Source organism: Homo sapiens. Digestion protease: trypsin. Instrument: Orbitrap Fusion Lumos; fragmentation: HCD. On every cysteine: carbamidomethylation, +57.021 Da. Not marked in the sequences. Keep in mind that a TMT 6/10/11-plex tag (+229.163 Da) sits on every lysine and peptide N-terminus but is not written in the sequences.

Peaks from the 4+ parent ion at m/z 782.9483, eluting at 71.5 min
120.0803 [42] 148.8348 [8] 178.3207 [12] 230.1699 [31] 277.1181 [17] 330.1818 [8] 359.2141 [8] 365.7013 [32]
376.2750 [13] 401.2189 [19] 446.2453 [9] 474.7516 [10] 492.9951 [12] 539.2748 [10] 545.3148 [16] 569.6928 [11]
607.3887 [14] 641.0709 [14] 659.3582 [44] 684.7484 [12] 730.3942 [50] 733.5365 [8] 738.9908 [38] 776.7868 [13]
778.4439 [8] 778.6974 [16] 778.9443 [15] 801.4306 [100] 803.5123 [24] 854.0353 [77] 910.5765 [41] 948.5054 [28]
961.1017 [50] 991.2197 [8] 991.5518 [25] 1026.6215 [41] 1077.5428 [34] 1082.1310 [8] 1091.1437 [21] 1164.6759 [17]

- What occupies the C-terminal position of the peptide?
  Lysine, written K.

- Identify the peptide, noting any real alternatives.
  ESVNAAFEMTLTEGSKLEKK
Reliability: 0.99
Not ruled out: nothing close

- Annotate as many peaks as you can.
  376.28 = y(1) | 733.54 = y(2) | 738.99 = y(7)²⁺ | 493.00 = y(7)³⁺ | 803.51 = y(8)²⁺ | 854.04 = y(9)²⁺ | 569.69 = y(9)³⁺ | 910.58 = y(10)²⁺ | 607.39 = y(10)³⁺ | 961.10 = y(11)²⁺ | 641.07 = y(11)³⁺ | 1026.62 = y(12)²⁺ | 684.75 = y(12)³⁺ | 1091.14 = y(13)²⁺ | 1164.68 = y(14)²⁺ | 776.79 = y(14)³⁺ | 359.21 = b(1) | 446.25 = b(2) | 545.31 = b(3) | 659.36 = b(4) | 730.39 = b(5) | 801.43 = b(6) | 948.51 = b(7) | 1077.54 = b(8) | 1082.13 = y(13)-H2O²⁺ | 778.44 = p-H2O⁴⁺ | 778.70 = p-NH3⁴⁺ | 277.12 = FE internal | 120.08 = Imm-F | 230.17 = cleaved tag | 778.94 = p-NH3⁴⁺+i

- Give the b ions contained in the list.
  b1, b2, b3, b4, b5, b6, b7 and b8.